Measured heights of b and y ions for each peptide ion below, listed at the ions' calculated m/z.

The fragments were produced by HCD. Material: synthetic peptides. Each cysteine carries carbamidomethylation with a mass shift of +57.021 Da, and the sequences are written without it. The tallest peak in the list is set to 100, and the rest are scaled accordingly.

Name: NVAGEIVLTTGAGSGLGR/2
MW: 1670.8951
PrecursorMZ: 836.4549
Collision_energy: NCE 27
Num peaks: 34
175.119 2 y1
214.119 46 b2
232.140 9 y2
285.156 25 b3
342.177 9 b4
345.224 2 y3
402.246 7 y4
471.220 40 b5
489.278 7 y5
495.272 1 y11++
544.807 1 y12++
546.299 22 y6
584.304 36 b6
601.349 1 y13++
617.337 14 y7
674.358 54 y8
683.372 26 b7
729.899 1 y16++
775.406 53 y9
779.433 8 y17++
796.456 11 b8
876.453 95 y10
897.504 5 b9
989.537 100 y11
998.552 1 b10
1055.573 1 b11
1088.606 94 y12
1126.610 1 b12
1201.690 40 y13
1270.664 1 b14
1330.733 9 y14
1387.754 35 y15
1440.769 2 b16
1458.791 30 y16

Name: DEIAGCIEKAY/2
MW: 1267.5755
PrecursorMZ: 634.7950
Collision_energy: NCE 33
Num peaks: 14
182.081 27 y1
245.077 100 b2
253.118 8 y2
358.161 25 b3
381.213 23 y3
429.198 8 b4
510.256 11 y4
623.340 7 y5
646.250 4 b6
783.371 5 y6
840.392 27 y7
911.429 37 y8
1024.513 8 y9
1087.509 8 b10

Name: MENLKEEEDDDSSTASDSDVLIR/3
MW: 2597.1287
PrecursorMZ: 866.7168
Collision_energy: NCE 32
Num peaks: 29
175.119 22 y1
261.090 26 b2
288.203 11 y2
375.133 28 b3
401.287 15 y3
488.217 11 b4
500.355 32 y4
559.737 2 b9++
615.382 9 y5
617.251 5 b10++
674.764 11 b11++
702.414 41 y6
718.280 5 b12++
745.355 9 b6
817.441 35 y7
874.398 6 b7
904.473 100 y8
975.511 54 y9
1003.440 6 b8
1055.967 1 y19++
1076.558 26 y10
1112.509 1 y20++
1118.467 5 b9
1163.590 11 y11
1233.494 5 b10
1250.622 5 y12
1348.521 7 b11
1365.649 2 y13
1435.553 3 b12

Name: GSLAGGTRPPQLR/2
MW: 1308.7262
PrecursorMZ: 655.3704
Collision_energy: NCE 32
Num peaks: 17
145.061 3 b2
175.119 85 y1
258.145 30 b3
288.203 9 y2
329.182 14 b4
383.738 6 y6++
443.225 4 b6
462.772 5 y8++
491.283 7 y9++
526.802 11 y10++
583.344 4 y11++
610.367 100 y5
626.860 4 y12++
700.374 51 b8
981.559 4 y9
1022.538 8 b11
1135.622 28 b12

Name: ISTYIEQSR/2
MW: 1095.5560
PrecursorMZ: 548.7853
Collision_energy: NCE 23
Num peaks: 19
175.119 5 y1
201.123 89 b2
262.151 17 y2
302.171 12 b3
316.672 5 y5++
390.210 26 y3
398.203 16 y6++
448.727 83 y7++
465.234 28 b4
492.243 15 y8++
519.252 100 y4
578.318 10 b5
632.336 99 y5
707.361 2 b6
795.400 59 y6
835.420 2 b7
896.447 77 y7
922.452 1 b8
983.479 54 y8

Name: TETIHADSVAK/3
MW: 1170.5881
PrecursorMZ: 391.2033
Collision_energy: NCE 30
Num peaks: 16
147.113 47 y1
159.113 2 y3++
218.150 31 y2
231.098 26 b2
317.218 4 y3
364.190 100 y7++
404.250 14 y4
420.732 12 y8++
471.256 24 y9++
519.277 19 y5
535.777 15 y10++
582.288 4 b5
590.314 47 y6
727.373 46 y7
768.352 4 b7
840.457 4 y8

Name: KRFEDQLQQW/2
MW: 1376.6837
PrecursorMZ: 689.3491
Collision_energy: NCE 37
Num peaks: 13
205.097 38 y1
285.203 8 b2
333.156 7 y2
338.674 7 b5++
402.704 14 b6++
459.246 11 b7++
523.275 11 b8++
561.314 18 b4
676.341 100 b5
804.400 74 b6
917.484 47 b7
1045.542 60 b8
1173.601 8 b9